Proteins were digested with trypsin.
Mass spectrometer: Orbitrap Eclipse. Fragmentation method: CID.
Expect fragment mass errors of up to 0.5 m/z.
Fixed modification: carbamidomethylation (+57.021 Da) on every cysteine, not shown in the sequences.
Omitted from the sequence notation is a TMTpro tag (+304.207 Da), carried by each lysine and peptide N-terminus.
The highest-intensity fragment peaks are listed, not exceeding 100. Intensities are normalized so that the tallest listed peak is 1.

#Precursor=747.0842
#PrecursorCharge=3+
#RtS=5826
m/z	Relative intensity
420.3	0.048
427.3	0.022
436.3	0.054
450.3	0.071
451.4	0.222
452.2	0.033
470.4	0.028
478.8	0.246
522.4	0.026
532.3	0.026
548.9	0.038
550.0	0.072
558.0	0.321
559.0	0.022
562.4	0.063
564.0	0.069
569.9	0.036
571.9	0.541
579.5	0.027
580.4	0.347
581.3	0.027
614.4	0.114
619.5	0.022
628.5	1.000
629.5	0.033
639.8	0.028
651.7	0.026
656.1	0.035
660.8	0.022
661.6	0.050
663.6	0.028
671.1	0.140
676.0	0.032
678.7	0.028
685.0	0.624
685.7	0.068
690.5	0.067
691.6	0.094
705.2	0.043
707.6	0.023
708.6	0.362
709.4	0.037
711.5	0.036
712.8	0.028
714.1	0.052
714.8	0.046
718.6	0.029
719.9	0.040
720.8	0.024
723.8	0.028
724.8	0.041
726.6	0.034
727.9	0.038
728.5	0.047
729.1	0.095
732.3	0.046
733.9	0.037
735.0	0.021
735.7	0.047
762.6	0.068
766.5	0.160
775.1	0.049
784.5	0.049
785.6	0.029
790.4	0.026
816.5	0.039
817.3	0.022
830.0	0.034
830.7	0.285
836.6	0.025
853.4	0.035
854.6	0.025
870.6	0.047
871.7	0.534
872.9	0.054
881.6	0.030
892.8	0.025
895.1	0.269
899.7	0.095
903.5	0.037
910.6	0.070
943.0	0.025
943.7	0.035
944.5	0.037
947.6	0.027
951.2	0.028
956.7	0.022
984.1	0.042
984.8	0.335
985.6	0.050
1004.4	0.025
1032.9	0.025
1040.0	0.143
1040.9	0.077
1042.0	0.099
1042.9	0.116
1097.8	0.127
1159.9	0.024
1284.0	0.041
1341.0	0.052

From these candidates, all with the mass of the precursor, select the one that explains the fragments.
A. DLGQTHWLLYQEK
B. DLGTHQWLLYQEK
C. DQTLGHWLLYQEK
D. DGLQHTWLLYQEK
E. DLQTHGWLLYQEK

E: DLQTHGWLLYQEK. b and y ions matched in the spectrum: 20 for A, 21 for B, 20 for C, 21 for D and 26 for E.

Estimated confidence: 0.99
Peak assignments:
| m/z | ion |
|---|---|
| 628.5 | b8(2+) |
| 685.0 | b9(2+) |
| 571.9 | b7(2+) |
| 871.7 | y4 |
| 708.6 | y3 |
| 580.4 | y2 |
| 984.8 | y5 |
| 830.7 | b11(2+) |
| 895.1 | b12(2+) |
| 478.8 | b6(2+) |
| 451.4 | y1 |
| 766.5 | b10(2+) |
| 671.1 | y8(2+) |
| 1097.8 | y6 |
| 899.7 | b5 |
| 691.6 | y3-NH3 |
| 762.6 | b4 |
| 985.6 | y5 iso1 |
| 661.6 | b3 |
| 420.3 | b1 |
| 1284.0 | y7 |
| 709.4 | y3 iso1 |
| 452.2 | y1 iso1 |
| 581.3 | y2 iso1 |
| 956.7 | b6 |